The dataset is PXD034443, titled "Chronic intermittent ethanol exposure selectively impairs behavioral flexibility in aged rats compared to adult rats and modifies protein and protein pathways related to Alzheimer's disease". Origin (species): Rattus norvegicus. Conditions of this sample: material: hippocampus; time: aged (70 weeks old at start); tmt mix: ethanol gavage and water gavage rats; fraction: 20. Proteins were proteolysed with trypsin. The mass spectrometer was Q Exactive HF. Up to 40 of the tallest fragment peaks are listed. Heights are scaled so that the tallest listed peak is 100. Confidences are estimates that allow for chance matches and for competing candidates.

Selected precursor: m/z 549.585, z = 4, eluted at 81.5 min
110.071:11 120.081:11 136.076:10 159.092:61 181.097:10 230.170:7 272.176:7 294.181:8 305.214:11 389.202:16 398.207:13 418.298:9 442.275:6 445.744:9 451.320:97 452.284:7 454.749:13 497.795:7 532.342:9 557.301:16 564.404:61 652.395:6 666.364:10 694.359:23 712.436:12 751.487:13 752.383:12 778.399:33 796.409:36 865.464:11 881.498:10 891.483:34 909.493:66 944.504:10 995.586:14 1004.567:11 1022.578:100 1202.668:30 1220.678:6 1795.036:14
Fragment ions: 110.071 = imm. H, 159.092 = imm. W, 305.214 = cleaved tag, 389.202 = b4-H2O++, 398.207 = b4++, 442.275 = b1, 445.744 = b5-H2O++, 451.320 = y1, 454.749 = b5++, 557.301 = b2, 564.404 = y2, 666.364 = a3, 694.359 = b3, 751.487 = y10++
Call: (+304.21)-HDHTLIPTILWLK(+304.21)
Certainty: very strong, 99%
Not ruled out: nothing close
Modified residues: a TMTpro tag on the N-terminus and a TMTpro tag on K13
Monoisotopic mass: 2194.3123 Da
Matched intensity: 42%
Bonds covered: 7 of 12
Residues whose order the peaks leave open: I6-W11